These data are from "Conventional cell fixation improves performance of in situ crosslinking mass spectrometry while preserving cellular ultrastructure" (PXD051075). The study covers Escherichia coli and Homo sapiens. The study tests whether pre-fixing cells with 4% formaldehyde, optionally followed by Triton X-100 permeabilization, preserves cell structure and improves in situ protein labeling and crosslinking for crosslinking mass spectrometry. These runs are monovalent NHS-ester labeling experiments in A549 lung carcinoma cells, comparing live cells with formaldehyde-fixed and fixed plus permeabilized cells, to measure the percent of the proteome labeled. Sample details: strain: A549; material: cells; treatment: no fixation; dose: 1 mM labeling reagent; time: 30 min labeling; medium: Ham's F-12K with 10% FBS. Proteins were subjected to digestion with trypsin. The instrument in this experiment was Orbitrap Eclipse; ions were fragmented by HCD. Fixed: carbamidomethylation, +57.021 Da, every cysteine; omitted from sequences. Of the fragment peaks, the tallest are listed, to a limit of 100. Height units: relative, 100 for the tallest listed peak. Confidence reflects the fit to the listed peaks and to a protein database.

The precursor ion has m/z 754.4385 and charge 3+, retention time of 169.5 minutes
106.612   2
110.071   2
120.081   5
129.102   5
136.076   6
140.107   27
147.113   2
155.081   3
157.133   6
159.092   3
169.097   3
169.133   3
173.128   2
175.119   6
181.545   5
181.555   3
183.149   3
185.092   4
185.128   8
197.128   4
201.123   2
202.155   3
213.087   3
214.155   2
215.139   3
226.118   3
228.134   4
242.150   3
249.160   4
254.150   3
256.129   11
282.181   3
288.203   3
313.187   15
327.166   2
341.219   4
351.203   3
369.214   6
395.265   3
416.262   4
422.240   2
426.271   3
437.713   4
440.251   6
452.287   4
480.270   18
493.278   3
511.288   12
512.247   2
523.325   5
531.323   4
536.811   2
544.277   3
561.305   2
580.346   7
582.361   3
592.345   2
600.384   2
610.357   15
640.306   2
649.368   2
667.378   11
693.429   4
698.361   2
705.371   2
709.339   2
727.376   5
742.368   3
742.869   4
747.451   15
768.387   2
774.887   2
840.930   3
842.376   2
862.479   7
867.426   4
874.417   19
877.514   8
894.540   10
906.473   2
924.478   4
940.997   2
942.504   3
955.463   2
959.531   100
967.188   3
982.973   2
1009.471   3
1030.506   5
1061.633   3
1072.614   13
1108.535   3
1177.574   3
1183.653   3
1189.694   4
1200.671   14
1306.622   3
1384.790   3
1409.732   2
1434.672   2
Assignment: SPAIAAVGPIK(+56.03)QLPDFK(+56.03)QIR - 90%
Formula: C105H173N27O28 | Calculated mass: 2260.2943 Da | Mass error: -0.3 ppm | Explained intensity: 64% | Bonds covered: 17 of 19 | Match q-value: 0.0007 | Source protein: Mitochondrial-processing peptidase subunit beta (PMPCB, O75439) | Location: 462-481 | Organism: Homo sapiens | Precursor neutral mass: 2260.294 Da
Fragment ions:
* 120.081 = imm(F)
* 155.081 = internal-GP
* 157.133 = internal-AI-CO
* 169.097 = internal-PA
* 175.119 = y1
* 185.092 = b2
* 185.128 = internal-AI
* 213.087 = internal-PD
* 214.155 = internal-QL-CO
* 228.134 = a3
* 242.150 = internal-QL
* 254.150 = internal-VGP
* 256.129 = b3
* 282.181 = internal-PAI
* 288.203 = y2
* 313.187 = internal-K(+56.03)Q
* 341.219 = a4
* 351.203 = b4-H2O
* 369.214 = b4
* 395.265 = internal-PIK(+56.03)
* 416.262 = y3
* 422.240 = b5-H2O
* 426.271 = internal-IK(+56.03)Q
* 440.251 = b5
* 452.287 = internal-GPIK(+56.03)
* 480.270 = y7^2+
* 493.278 = b6-H2O
* 511.288 = b6
* 523.325 = internal-PIK(+56.03)Q
* 531.323 = b11^2+
* 536.811 = y8^2+
* 544.277 = internal-PDFK(+56.03)
* 582.361 = a7
* 592.345 = b7-H2O
* 600.384 = y4
* 610.357 = b7
* 649.368 = b8-H2O
* 667.378 = b8
* 747.451 = y5
* 862.479 = y6
* 877.514 = b10
* 942.504 = y7-NH3
* 959.531 = y7
* 1061.633 = b11
* 1072.614 = y8
* 1183.653 = y9-NH3
* 1189.694 = b12
* 1200.671 = y9
* 1384.790 = y10